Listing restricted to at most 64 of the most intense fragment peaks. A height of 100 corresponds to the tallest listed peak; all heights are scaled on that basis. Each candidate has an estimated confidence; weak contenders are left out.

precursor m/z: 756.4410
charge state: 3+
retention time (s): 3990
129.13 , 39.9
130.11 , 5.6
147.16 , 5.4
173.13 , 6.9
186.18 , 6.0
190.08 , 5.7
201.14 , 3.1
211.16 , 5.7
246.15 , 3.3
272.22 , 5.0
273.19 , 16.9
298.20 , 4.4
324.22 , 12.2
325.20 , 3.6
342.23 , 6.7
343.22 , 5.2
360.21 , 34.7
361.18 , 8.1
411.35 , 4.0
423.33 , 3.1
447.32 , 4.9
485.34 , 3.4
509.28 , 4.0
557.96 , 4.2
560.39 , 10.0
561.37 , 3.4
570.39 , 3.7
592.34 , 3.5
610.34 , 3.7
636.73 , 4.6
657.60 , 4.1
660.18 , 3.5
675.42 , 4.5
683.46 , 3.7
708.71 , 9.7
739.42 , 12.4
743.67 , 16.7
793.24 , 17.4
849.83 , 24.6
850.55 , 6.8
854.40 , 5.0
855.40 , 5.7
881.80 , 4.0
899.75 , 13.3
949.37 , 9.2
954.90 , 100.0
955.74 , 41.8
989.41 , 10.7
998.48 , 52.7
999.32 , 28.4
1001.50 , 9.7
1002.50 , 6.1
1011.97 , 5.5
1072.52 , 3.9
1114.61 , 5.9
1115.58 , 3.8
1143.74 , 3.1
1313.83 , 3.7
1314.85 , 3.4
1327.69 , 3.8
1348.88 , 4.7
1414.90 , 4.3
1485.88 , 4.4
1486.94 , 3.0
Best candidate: SGKSPILVATAVAARGLDISNVK
Estimated confidence: near certain, 99%
PTMs: none | Formula: C99H175N29O31 | Backbone bonds with an ion: 16 of 22 | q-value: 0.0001 | From protein: ATP-dependent RNA helicase DDX3X (DDX3X, O00571) | Taxon: Homo sapiens | Measured neutral mass: 2266.301 Da
Annotation:
* 147.16 = y1
* 246.15 = y2
* 447.32 = y4
* 560.39 = y5
* 675.42 = y6
* 423.33 = y8^2
* 1001.50 = y9
* 1072.52 = y10
* 1143.74 = y11
* 1313.83 = y13
* 657.60 = y13^2
* 1414.90 = y14
* 1485.88 = y15
* 743.67 = y15^2
* 793.24 = y16^2
* 849.83 = y17^2
* 998.48 = y20^2
* 708.71 = y21^3
* 273.19 = b3
* 570.39 = b6
* 683.46 = b7
* 129.13 = y1-H2O
* 360.21 = y3 or b4
* 954.90 = y19^2 or b20^2
* 989.41 = y20-H2O^2 or y20-NH3^2
* 561.37 = y5 M+1
* 1002.50 = y9 M+1
* 1314.85 = y13 M+1
* 1486.94 = y15 M+1

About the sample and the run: Taxonomy: Homo sapiens. The study asks which proteins associate with the CTP synthetase CTPS1. GFP-tagged CTPS1 or GFP alone was stably expressed in CTPS1-knockout HEK293T cells and pulled down with anti-GFP beads for interactor identification by LC-MS/MS, with four independent samples per bait. The sample: strain: HEK293T; material: cells; extract: GFP-Trap immunoprecipitate, on-bead tryptic digest. Proteins were proteolysed with trypsin. Precursors were fragmented using HCD; instrument: Orbitrap Fusion. Expect fragment mass errors of up to 0.5 m/z.